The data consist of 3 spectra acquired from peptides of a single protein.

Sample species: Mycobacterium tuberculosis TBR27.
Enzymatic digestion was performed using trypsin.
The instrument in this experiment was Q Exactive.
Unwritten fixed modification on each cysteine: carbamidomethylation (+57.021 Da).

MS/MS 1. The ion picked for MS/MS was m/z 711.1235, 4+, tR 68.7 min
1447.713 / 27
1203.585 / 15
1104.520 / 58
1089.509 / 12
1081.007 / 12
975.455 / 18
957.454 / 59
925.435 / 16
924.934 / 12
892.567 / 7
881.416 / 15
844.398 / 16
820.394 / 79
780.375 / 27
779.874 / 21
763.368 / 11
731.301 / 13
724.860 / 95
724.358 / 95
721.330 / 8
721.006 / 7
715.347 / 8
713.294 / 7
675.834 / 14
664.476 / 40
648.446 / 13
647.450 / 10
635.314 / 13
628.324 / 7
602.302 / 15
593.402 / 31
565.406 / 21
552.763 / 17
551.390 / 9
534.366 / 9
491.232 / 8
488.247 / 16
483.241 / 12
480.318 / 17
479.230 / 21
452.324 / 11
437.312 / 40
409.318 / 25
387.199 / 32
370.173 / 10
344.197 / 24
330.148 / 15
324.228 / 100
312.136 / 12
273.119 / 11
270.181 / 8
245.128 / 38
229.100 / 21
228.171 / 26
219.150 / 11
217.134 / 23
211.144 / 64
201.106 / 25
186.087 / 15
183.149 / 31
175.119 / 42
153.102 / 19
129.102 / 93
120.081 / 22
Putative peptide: VKPLLIPMTSGQEPFVFHGQFTPDR
Assignment confidence: firm
Assigned peaks:
1447.713 / 27 (y12)
1203.585 / 15 (y10)
1104.520 / 58 (y9)
1089.509 / 12 (y19^2+)
1081.007 / 12 (n/a)
975.455 / 18 (y17^2+)
957.454 / 59 (y8)
925.435 / 16 (y16^2+ isotope)
924.934 / 12 (y16^2+)
892.567 / 7 (b8)
881.416 / 15 (y15^2+)
844.398 / 16 (y14-17^2+)
820.394 / 79 (y7)
780.375 / 27 (y13-17^2+)
779.874 / 21 (y13-18^2+)
763.368 / 11 (y6)
731.301 / 13 (n/a)
724.860 / 95 (y12^2+ isotope)
724.358 / 95 (y12^2+)
721.330 / 8 (n/a)
721.006 / 7 (n/a)
715.347 / 8 (y12-18^2+)
713.294 / 7 (n/a)
675.834 / 14 (y11^2+)
664.476 / 40 (b6)
648.446 / 13 (n/a)
647.450 / 10 (b6-17)
635.314 / 13 (y5)
628.324 / 7 (internal PFVFH)
602.302 / 15 (y10^2+)
593.402 / 31 (n/a)
565.406 / 21 (n/a)
552.763 / 17 (y9^2+)
551.390 / 9 (b5)
534.366 / 9 (b5-17)
491.232 / 8 (n/a)
488.247 / 16 (y4)
483.241 / 12 (y12^3+)
480.318 / 17 (n/a)
479.230 / 21 (y8^2+)
452.324 / 11 (internal KPLL)
437.312 / 40 (internal PLLI)
409.318 / 25 (n/a)
387.199 / 32 (y3)
370.173 / 10 (y3-17)
344.197 / 24 (internal PFV)
330.148 / 15 (internal PMT)
324.228 / 100 (b6-17^2+)
312.136 / 12 (internal PMT-18)
273.119 / 11 (y2-17)
270.181 / 8 (n/a)
245.128 / 38 (internal PF)
229.100 / 21 (internal PM)
228.171 / 26 (b2)
219.150 / 11 (n/a)
217.134 / 23 (internal PF-28)
211.144 / 64 (b2-17)
201.106 / 25 (internal PM-28)
186.087 / 15 (internal GQ)
183.149 / 31 (n/a)
175.119 / 42 (y1)
153.102 / 19 (n/a)
129.102 / 93 (n/a)
120.081 / 22 (immonium F)

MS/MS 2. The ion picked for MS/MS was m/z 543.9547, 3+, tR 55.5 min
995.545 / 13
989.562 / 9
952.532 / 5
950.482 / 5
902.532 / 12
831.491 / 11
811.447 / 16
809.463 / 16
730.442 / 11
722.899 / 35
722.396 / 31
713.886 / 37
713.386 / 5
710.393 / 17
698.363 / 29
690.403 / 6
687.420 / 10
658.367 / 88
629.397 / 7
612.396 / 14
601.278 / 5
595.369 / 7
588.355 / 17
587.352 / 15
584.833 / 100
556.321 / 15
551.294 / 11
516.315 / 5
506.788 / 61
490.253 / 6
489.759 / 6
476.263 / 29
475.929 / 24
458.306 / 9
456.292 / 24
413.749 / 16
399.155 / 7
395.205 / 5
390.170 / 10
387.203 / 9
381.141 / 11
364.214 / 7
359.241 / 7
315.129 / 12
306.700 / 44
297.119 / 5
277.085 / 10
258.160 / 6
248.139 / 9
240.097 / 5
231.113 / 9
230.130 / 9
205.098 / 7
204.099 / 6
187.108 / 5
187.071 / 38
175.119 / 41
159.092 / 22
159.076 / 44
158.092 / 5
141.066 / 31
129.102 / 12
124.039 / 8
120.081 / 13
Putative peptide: GEQFGVWVDRPLAR
Assignment confidence: firm
Assigned peaks:
995.545 / 13 (y8-17)
989.562 / 9 (n/a)
952.532 / 5 (n/a)
950.482 / 5 (n/a)
902.532 / 12 (n/a)
831.491 / 11 (n/a)
811.447 / 16 (n/a)
809.463 / 16 (y7-17)
730.442 / 11 (n/a)
722.899 / 35 (y12^2+ isotope)
722.396 / 31 (y12^2+)
713.886 / 37 (y12-17^2+)
713.386 / 5 (y12-18^2+)
710.393 / 17 (y6-17)
698.363 / 29 (n/a)
690.403 / 6 (n/a)
687.420 / 10 (n/a)
658.367 / 88 (y11^2+)
629.397 / 7 (n/a)
612.396 / 14 (y5)
601.278 / 5 (n/a)
595.369 / 7 (y5-17)
588.355 / 17 (n/a)
587.352 / 15 (n/a)
584.833 / 100 (y10^2+)
556.321 / 15 (y9^2+)
551.294 / 11 (n/a)
516.315 / 5 (n/a)
506.788 / 61 (y8^2+)
490.253 / 6 (n/a)
489.759 / 6 (n/a)
476.263 / 29 (n/a)
475.929 / 24 (n/a)
458.306 / 9 (n/a)
456.292 / 24 (y4)
413.749 / 16 (y7^2+)
399.155 / 7 (n/a)
395.205 / 5 (n/a)
390.170 / 10 (n/a)
387.203 / 9 (n/a)
381.141 / 11 (n/a)
364.214 / 7 (y6^2+)
359.241 / 7 (y3)
315.129 / 12 (b3)
306.700 / 44 (y5^2+)
297.119 / 5 (b3-18)
277.085 / 10 (n/a)
258.160 / 6 (n/a)
248.139 / 9 (n/a)
240.097 / 5 (n/a)
231.113 / 9 (n/a)
230.130 / 9 (n/a)
205.098 / 7 (internal FG)
204.099 / 6 (n/a)
187.108 / 5 (n/a)
187.071 / 38 (b2)
175.119 / 41 (y1)
159.092 / 22 (immonium W)
159.076 / 44 (a2)
158.092 / 5 (y1-17)
141.066 / 31 (n/a)
129.102 / 12 (n/a)
124.039 / 8 (n/a)
120.081 / 13 (immonium F)

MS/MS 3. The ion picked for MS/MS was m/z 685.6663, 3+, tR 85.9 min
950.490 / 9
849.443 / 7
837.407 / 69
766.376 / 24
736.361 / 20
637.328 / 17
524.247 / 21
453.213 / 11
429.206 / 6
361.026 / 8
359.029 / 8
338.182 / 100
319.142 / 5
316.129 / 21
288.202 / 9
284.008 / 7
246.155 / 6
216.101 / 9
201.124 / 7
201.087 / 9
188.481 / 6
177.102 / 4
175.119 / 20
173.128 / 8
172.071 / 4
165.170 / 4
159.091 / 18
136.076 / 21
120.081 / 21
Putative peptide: WELTEFGNQIAELADYR
Assignment confidence: firm
Assigned peaks:
950.490 / 9 (y8)
849.443 / 7 (n/a)
837.407 / 69 (y7)
766.376 / 24 (y6)
736.361 / 20 (n/a)
637.328 / 17 (y5)
524.247 / 21 (y4)
453.213 / 11 (y3)
429.206 / 6 (b3)
361.026 / 8 (n/a)
359.029 / 8 (n/a)
338.182 / 100 (y2)
319.142 / 5 (internal FGN)
316.129 / 21 (b2)
288.202 / 9 (n/a)
284.008 / 7 (n/a)
246.155 / 6 (n/a)
216.101 / 9 (n/a)
201.124 / 7 (n/a)
201.087 / 9 (internal AE)
188.481 / 6 (n/a)
177.102 / 4 (n/a)
175.119 / 20 (y1)
173.128 / 8 (n/a)
172.071 / 4 (internal GN)
165.170 / 4 (n/a)
159.091 / 18 (immonium W)
136.076 / 21 (immonium Y)
120.081 / 21 (immonium F)

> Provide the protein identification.
Alpha-1,4-glucan:maltose-1-phosphate maltosyltransferase (glgE, P9WQ17).

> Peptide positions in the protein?
VKPLLIPMTSGQEPFVFHGQFTPDR (91-115), GEQFGVWVDRPLAR (217-230), WELTEFGNQIAELADYR (477-493).

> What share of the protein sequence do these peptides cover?
Of the 701 residues in the protein, the peptides cover 56, or 8%.